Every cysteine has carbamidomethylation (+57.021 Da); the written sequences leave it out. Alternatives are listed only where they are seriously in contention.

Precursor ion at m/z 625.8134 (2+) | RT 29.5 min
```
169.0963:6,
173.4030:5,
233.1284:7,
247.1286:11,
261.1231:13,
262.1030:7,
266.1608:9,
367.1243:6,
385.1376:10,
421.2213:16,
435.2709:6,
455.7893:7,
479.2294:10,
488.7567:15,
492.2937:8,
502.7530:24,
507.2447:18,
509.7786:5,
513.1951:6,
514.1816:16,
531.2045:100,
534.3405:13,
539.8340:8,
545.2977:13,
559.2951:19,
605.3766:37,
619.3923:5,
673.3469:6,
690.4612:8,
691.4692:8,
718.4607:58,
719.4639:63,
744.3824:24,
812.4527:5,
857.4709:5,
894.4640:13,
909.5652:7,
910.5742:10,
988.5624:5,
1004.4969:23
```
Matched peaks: {"247.13": "y2", "507.24": "y4", "266.16": "b2", "673.35": "b5", "744.38": "b6", "421.22": "b7++", "1004.50": "b8", "502.75": "b8++", "559.30": "b9++", "479.23": "PYFA internal"}
Ranking:
  HKPYFAPYLD, 0.99
Chemical formula: C62H83N13O15; Theoretical neutral mass: 1249.6132 Da; Matched intensity: 25%; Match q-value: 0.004; Protein: Large ribosomal subunit protein uL13 (rplM, A0A0D8FX70); Taxon: Ferrimicrobium acidiphilum; Observed mass: 1249.612 Da; Residues the ladder does not order: H1-K2, P3-F5

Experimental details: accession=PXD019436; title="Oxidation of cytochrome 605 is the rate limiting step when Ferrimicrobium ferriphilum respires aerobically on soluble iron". Taxonomy: Ferrimicrobium acidiphilum DSM 19497. The sample: strain: DSM 19497; material: cells. Cleavage enzyme: trypsin. The measurements used Orbitrap Fusion as the mass spectrometer and HCD for fragmentation.